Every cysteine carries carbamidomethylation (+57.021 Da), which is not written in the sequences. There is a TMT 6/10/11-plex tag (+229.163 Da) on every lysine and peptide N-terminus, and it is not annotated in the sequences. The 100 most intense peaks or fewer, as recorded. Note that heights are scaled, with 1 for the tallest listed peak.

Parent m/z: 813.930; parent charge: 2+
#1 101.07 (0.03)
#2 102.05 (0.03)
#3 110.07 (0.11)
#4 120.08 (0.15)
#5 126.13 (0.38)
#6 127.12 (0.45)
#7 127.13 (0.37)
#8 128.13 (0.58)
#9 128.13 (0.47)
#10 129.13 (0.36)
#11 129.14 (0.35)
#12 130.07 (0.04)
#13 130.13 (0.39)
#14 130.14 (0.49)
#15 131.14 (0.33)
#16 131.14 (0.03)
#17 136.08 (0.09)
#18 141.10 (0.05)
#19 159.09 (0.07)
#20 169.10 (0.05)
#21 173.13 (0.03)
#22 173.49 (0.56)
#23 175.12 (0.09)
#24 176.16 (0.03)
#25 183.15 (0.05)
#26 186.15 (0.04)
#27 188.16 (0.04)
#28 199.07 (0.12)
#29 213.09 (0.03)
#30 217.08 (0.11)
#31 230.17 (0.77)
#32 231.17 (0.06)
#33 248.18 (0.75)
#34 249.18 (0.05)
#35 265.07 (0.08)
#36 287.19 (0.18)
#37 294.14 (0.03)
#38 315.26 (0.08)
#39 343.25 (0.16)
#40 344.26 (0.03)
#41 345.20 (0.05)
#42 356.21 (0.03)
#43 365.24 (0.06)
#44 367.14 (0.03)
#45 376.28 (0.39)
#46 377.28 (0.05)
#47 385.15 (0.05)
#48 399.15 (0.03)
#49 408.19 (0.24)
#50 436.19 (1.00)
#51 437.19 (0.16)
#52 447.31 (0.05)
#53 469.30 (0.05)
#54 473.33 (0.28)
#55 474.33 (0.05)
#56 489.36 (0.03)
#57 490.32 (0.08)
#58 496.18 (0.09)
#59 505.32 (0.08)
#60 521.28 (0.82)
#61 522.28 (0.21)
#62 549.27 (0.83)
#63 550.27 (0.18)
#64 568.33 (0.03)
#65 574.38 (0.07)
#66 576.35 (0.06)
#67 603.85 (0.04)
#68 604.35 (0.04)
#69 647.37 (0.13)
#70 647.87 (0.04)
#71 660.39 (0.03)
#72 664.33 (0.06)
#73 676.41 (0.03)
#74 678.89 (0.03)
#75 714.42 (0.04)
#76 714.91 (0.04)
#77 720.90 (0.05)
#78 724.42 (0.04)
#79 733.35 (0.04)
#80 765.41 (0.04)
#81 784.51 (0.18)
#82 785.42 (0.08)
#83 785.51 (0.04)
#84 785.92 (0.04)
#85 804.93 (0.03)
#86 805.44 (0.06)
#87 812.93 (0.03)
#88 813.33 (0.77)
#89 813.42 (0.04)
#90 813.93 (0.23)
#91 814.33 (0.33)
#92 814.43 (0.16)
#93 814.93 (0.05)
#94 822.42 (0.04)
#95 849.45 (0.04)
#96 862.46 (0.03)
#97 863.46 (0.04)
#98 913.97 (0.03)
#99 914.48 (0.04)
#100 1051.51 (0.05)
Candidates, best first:
1. LFWEMDEAK: 0.90
Modified residues: only the fixed ones
Chemical formula: C70[13C]8H117N13[15N]2O20S
Monoisotopic mass: 1625.8529 Da
Backbone bonds with an ion: 7 of 8
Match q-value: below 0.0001
What each peak is:
- 376.28: y1
- 447.31: y2
- 576.35: y3
- 822.42: y5
- 343.25: b1
- 490.32: b2
- 676.41: b3
- 805.44: b4
- 1051.51: b6
- 315.26: a1
- 804.93: p-H2O²⁺
- 813.93: p²⁺
- 102.05: imm. E
- 120.08: imm. F
- 159.09: imm. W
- 230.17: cleaved tag
- 126.13: reporter
- 127.12: reporter
- 127.13: reporter
- 128.13: reporter
- 128.13: reporter
- 129.13: reporter
- 129.14: reporter
- 130.13: reporter
- 130.14: reporter
- 131.14: reporter
- 131.14: reporter
- 231.17: cleaved tag iso1
- 344.26: b1 iso1
- 377.28: y1 iso1
- 814.43: p²⁺ iso1
- 814.93: p²⁺ iso2

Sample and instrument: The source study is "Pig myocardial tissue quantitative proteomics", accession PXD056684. The origin of the sample is Sus scrofa domesticus. The sample: strain: Large White; material: myocardial tissue. The sample was digested using trypsin. The spectra come from Orbitrap Fusion, and fragmentation was by HCD.